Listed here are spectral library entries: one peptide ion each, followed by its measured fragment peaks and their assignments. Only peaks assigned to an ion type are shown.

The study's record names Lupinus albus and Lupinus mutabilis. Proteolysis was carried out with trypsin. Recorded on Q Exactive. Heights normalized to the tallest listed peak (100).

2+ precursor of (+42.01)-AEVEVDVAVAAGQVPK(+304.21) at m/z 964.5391
```
• m=229.120;h=11 = int(EV)
• m=243.099;h=22 = b2
• m=305.214;h=6 = whole tag
• m=324.158;h=2 = b3-H2O
• m=342.168;h=46 = b3
• m=451.317;h=18 = y1
• m=471.210;h=63 = b4
• m=548.371;h=100 = y2
• m=570.278;h=38 = b5
• m=647.440;h=13 = y3
• m=685.301;h=25 = b6
• m=784.371;h=36 = b7
• m=832.518;h=26 = y5
• m=855.409;h=32 = b8
• m=903.562;h=20 = y6
• m=954.476;h=12 = b9
• m=974.589;h=20 = y7
• m=1073.666;h=16 = y8
• m=1135.542;h=12 = b12-H2O
• m=1144.694;h=10 = y9
```
Confidence in the match: 0.99

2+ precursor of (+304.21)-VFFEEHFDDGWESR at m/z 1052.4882
```
• m=159.094;h=24 = immonium W
• m=175.122;h=20 = y1
• m=262.153;h=27 = y2
• m=305.211;h=40 = whole tag
• m=404.280;h=85 = b1
• m=551.348;h=24 = b2
• m=634.296;h=100 = y5
• m=698.417;h=11 = b3
• m=749.325;h=56 = y6
• m=956.495;h=17 = b5
• m=1043.483;h=21 = precursor-H2O²⁺
• m=1148.488;h=27 = y9
• m=1277.523;h=14 = y10
• m=1355.650;h=18 = b8
• m=1406.548;h=18 = y11
• m=1470.677;h=22 = b9
• m=1553.641;h=27 = y12
• m=1700.694;h=79 = y13
```
Confidence in the match: 0.99

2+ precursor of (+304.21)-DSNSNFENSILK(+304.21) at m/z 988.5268
```
• m=305.211;h=30 = whole tag
• m=420.238;h=67 = b1
• m=451.318;h=100 = y1
• m=564.402;h=18 = y2
• m=621.319;h=15 = b3
• m=708.344;h=11 = b4
• m=764.517;h=59 = y4
• m=822.388;h=28 = b5
• m=969.451;h=24 = b6
• m=979.520;h=60 = precursor-H2O²⁺
• m=1154.653;h=7 = y7
• m=1212.544;h=57 = b8
• m=1299.566;h=13 = b9
• m=1525.730;h=23 = b11
```
Confidence in the match: 0.99

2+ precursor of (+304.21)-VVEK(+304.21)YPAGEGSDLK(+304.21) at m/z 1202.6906
```
• m=305.212;h=41 = whole tag
• m=376.288;h=16 = a1
• m=404.284;h=97 = b1
• m=451.317;h=64 = y1
• m=503.348;h=37 = b2
• m=564.400;h=82 = y2
• m=632.390;h=42 = b3
• m=921.002;h=25 = b12²⁺
• m=1009.551;h=24 = y7
• m=1064.704;h=54 = b4
• m=1177.635;h=100 = y9
• m=1227.753;h=82 = b5
• m=1340.706;h=33 = y10
```
Confidence in the match: 0.99